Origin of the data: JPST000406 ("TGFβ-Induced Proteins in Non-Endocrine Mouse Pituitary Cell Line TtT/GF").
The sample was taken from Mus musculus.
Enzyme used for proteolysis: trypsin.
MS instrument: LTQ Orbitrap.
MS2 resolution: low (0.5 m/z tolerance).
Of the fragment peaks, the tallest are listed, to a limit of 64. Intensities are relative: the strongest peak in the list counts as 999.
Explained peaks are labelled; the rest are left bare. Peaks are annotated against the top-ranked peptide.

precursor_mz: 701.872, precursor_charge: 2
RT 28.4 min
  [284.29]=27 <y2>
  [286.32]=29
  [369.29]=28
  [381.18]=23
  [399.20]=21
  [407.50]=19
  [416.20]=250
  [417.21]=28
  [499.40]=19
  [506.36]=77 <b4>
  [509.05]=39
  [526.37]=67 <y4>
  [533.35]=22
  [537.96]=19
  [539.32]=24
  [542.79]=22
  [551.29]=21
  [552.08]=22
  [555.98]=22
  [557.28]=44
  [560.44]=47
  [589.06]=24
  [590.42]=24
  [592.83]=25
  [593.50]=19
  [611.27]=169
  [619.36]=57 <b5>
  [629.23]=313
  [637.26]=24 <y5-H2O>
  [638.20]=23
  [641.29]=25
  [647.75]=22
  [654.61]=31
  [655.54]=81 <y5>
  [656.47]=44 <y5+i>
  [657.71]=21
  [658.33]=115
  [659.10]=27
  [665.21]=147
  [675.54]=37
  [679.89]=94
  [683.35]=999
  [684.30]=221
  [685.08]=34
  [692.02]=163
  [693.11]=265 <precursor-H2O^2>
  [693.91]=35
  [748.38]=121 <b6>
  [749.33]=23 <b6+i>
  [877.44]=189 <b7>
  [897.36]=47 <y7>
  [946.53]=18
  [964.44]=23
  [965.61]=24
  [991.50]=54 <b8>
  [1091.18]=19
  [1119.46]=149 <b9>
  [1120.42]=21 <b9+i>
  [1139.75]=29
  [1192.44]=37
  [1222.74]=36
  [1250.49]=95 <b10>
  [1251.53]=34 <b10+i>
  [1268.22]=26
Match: TR[Label:13C(6)]LELEENQMK[Label:13C(6)] - almost certain
Mods: a heavy SILAC label on R2 and a heavy SILAC label on K11
Share of listed intensity explained: 28%
Backbone bonds with an ion: 7 of 10
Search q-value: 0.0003
Protein: ATP-binding cassette sub-family F member 2 (Abcf2, Q99LE6)
Precursor neutral mass: 1401.729 Da